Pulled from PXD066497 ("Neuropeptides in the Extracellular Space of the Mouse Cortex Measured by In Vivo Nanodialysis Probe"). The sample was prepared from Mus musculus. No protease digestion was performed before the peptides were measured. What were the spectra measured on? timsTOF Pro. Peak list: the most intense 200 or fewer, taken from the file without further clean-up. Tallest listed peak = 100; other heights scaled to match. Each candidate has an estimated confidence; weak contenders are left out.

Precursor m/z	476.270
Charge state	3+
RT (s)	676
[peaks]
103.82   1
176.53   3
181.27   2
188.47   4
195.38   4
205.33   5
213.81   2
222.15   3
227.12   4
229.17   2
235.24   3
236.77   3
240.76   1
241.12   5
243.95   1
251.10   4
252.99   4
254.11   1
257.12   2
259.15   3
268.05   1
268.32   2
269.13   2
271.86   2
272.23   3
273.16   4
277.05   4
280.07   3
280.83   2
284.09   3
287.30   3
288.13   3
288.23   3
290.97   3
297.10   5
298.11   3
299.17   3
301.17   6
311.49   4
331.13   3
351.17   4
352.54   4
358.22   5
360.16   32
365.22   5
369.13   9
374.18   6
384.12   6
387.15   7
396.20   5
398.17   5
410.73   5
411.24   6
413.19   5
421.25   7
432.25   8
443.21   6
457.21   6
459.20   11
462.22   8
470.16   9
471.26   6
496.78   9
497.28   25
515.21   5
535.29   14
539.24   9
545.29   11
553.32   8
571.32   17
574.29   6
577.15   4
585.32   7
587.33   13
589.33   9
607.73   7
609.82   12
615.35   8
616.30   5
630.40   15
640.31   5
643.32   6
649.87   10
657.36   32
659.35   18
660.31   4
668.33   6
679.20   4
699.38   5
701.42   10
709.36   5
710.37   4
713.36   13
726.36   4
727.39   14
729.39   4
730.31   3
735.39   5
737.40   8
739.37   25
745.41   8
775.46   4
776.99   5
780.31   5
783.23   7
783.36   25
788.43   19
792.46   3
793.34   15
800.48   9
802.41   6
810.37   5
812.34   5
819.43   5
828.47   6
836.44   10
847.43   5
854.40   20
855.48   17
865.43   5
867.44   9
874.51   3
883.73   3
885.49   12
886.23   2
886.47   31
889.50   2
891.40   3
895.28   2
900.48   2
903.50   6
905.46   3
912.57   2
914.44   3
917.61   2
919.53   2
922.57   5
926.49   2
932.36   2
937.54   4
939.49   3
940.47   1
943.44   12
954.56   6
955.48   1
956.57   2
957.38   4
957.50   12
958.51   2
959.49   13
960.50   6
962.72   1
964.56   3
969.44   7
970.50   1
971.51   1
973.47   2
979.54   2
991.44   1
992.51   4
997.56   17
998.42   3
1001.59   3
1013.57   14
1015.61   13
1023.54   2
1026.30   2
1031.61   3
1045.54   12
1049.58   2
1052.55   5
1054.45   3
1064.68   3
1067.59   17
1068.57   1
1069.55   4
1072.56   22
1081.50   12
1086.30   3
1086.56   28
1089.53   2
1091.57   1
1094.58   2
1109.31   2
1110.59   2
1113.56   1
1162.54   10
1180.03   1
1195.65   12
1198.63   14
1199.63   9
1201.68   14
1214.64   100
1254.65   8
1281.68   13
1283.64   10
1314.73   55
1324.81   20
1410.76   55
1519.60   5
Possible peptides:
#1 IVKEEQLKVHGF [almost certain, 99%]
Mods: none | Matched intensity: 16% | Backbone bonds with an ion: 8 of 11 | Source protein: Eukaryotic translation initiation factor 1b (Eif1b, Q9CXU9) | Protein positions: 102-113 | Taxon: Mus musculus | Residues the ladder does not order: K8-V9, H10-F12
Assignments: 360.16 -> y3, 587.33 -> y5, 657.36 -> y11^2, 727.39 -> b6, 828.47 -> y7, 939.49 -> y8-H2O, 940.47 -> y8-NH3, 957.50 -> y8, 958.51 -> y8 13C, 1069.55 -> y9-NH3, 1086.56 -> y9, 1214.64 -> y10